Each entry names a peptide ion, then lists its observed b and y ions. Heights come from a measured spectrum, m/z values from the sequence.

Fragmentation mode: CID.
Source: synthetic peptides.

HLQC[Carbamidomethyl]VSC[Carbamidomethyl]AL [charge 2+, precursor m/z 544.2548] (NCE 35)
- 478.707 ... 100 (b8++)
- 638.308 ... 56 (b5)
- 450.202 ... 42 (y4)
- 885.371 ... 19 (b7)
- 725.340 ... 17 (b6)
- 956.408 ... 15 (b8)
- 363.170 ... 13 (y3)
- 363.174 ... 13 (b6++)
- 203.139 ... 5 (y2)
- 709.301 ... 5 (y6)
- 443.189 ... 4 (b7++)
- 379.209 ... 4 (b3)
- 251.150 ... 1 (b2)
- 837.359 ... 1 (y7)
- 549.270 ... 1 (y5)
- 539.240 ... 1 (b4)
- 270.123 ... 1 (b4++)

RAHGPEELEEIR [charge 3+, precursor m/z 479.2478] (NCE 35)
- 389.186 ... 100 (b7++)
- 574.770 ... 62 (b10++)
- 546.288 ... 57 (y4)
- 288.203 ... 53 (y2)
- 659.372 ... 36 (y5)
- 324.664 ... 34 (b6++)
- 445.728 ... 33 (b8++)
- 365.204 ... 33 (b3)
- 510.249 ... 32 (b9++)
- 422.226 ... 29 (b4)
- 788.415 ... 22 (y6)
- 417.246 ... 22 (y3)
- 507.759 ... 21 (y8++)
- 536.269 ... 20 (y9++)
- 777.364 ... 13 (b7)
- 648.321 ... 8 (b6)
- 175.119 ... 7 (y1)
- 604.799 ... 6 (y10++)
- 228.146 ... 5 (b2)
- 330.190 ... 5 (y5++)
- 917.457 ... 5 (y7)
- 260.143 ... 4 (b5++)
- 631.312 ... 4 (b11++)
- 211.617 ... 3 (b4++)
- 183.106 ... 3 (b3++)
- 890.448 ... 3 (b8)
- 459.232 ... 2 (y7++)
- 1071.532 ... 2 (y9)
- 1014.510 ... 1 (y8)
- 640.318 ... 1 (y11++)
- 519.279 ... 1 (b5)
- 1019.490 ... 1 (b9)
- 273.648 ... 1 (y4++)
- 209.126 ... 1 (y3++)
- 1148.533 ... 1 (b10)
- 144.605 ... 1 (y2++)

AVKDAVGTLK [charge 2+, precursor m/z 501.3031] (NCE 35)
- 416.250 ... 100 (y8++)
- 703.398 ... 57 (y7)
- 831.493 ... 31 (y8)
- 588.372 ... 17 (y6)
- 465.785 ... 13 (y9++)
- 414.235 ... 10 (b4)
- 418.266 ... 9 (y4)
- 517.334 ... 6 (y5)
- 584.340 ... 4 (b6)
- 855.493 ... 4 (b9)
- 171.113 ... 3 (b2)
- 485.272 ... 3 (b5)
- 742.409 ... 2 (b8)
- 260.197 ... 2 (y2)
- 299.208 ... 1 (b3)
- 361.245 ... 1 (y3)
- 147.113 ... 1 (y1)
- 641.362 ... 1 (b7)
- 428.250 ... 1 (b9++)
- 930.562 ... 1 (y9)
- 243.140 ... 1 (b5++)
- 352.203 ... 1 (y7++)
- 292.674 ... 1 (b6++)
- 321.184 ... 1 (b7++)
- 259.171 ... 1 (y5++)
- 294.689 ... 1 (y6++)